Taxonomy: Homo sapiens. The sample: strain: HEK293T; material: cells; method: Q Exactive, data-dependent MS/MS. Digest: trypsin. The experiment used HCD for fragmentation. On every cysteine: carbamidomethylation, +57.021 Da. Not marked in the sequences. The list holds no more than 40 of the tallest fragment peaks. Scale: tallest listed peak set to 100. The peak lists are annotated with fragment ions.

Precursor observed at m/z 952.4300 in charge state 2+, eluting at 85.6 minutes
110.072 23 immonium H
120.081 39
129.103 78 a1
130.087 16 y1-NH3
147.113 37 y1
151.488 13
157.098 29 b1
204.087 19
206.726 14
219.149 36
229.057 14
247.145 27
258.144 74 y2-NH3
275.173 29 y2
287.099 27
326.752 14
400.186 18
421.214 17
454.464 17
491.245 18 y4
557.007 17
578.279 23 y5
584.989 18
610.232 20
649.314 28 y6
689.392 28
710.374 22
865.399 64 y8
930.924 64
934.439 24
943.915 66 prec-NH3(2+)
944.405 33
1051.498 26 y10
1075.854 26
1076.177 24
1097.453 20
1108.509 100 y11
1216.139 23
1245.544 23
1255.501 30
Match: (carb)-LINDCHGSVSEASSEQK, very high, 99%
Elemental formula: C75H122N24O32S; Theoretical neutral mass: 1902.8378 Da; Precursor mass error: +4.0 ppm; Intensity explained: 49%; Neutral mass: 1902.845 Da